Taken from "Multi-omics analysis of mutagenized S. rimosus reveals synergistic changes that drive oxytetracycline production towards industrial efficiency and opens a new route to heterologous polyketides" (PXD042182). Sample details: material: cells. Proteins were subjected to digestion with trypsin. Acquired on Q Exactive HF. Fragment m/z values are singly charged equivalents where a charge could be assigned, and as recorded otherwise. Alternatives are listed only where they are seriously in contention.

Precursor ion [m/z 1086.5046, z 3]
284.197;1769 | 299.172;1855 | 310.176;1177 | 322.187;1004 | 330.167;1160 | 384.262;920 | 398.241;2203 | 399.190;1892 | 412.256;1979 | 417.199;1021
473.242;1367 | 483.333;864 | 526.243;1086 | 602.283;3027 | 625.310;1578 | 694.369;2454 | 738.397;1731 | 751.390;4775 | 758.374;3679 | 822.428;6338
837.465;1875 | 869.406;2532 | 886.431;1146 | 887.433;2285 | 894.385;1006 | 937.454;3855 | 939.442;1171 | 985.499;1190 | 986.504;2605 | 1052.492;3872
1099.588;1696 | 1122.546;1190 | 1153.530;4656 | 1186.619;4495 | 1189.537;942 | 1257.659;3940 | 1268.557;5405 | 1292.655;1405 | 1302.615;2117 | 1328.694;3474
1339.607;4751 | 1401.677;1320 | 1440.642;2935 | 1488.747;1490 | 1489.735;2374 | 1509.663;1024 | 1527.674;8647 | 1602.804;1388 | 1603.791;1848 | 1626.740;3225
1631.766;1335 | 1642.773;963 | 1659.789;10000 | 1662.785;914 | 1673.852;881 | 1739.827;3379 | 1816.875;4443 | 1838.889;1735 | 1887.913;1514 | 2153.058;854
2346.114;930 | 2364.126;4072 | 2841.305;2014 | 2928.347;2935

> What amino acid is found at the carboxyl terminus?
Arginine, i.e. R.

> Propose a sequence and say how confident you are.
TDISYANEPGAHYVLVSTADTDDAGPFQFR
Estimated probability: 0.99

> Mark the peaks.
y2+ 322.187
b3+ 330.167
b4-H2O+ 399.190
b4+ 417.199
internal PGAHY 526.243
internal PGAHYV 625.310
y5+ 694.369
y6+ 751.390
y7+ 822.428
b8+ 894.385
y8+ 937.454
y10+ 1153.530
y11+ 1268.557
y13+ 1440.642
y14-H2O+ 1509.663
y14+ 1527.674
y15+ 1626.740
b15+ 1631.766
y16+ 1739.827
y17+ 1838.889
y22-H2O+ 2346.114
y22+ 2364.126
y26+ 2841.305
y27+ 2928.347

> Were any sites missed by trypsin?
None.

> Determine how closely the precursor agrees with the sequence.
The theoretical value, m/z 1086.5056, yields a relative error of -0.9 ppm.